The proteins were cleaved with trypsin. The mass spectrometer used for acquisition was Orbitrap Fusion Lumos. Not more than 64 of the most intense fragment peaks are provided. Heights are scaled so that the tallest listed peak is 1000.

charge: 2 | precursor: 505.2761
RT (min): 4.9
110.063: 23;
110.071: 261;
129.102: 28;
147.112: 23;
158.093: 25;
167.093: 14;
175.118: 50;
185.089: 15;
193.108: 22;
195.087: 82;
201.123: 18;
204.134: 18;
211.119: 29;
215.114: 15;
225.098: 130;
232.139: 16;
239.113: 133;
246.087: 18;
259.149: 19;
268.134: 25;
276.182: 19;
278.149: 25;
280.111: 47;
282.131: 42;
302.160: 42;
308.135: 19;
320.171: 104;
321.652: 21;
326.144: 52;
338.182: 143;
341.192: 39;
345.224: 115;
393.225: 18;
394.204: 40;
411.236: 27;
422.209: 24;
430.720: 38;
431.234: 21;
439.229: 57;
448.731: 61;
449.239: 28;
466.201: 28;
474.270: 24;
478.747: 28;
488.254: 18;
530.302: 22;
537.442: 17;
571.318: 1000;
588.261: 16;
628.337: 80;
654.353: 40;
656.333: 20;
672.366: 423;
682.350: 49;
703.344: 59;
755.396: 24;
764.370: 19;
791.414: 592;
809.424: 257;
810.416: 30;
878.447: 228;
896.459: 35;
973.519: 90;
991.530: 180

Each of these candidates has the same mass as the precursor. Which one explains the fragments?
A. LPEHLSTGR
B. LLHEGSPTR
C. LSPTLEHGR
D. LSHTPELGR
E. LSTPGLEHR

Result: D, LSHTPELGR. Series b and y, matched ions: 4 for A, 3 for B, 6 for C, 12 for D and 5 for E.

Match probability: 99%
Identified fragments: {"y5": 571.318, "y7-H2O": 791.414, "y6": 672.366, "H immonium": 110.071, "y7": 809.424, "y8-H2O": 878.447, "b3": 338.182, "internal-HT": 239.113, "internal-SH": 225.098, "y3": 345.224, "b3-H2O": 320.171, "y8^2": 448.731, "b4": 439.229, "internal-SHT": 326.144, "y1": 175.118, "y6-H2O": 654.353, "y8": 896.459, "internal-HT-CO": 211.119, "a4": 411.236, "y1-NH3": 158.093, "y4": 474.270, "internal-SHT-H2O": 308.135, "b2": 201.123, "y2": 232.139, "y2-NH3": 215.114}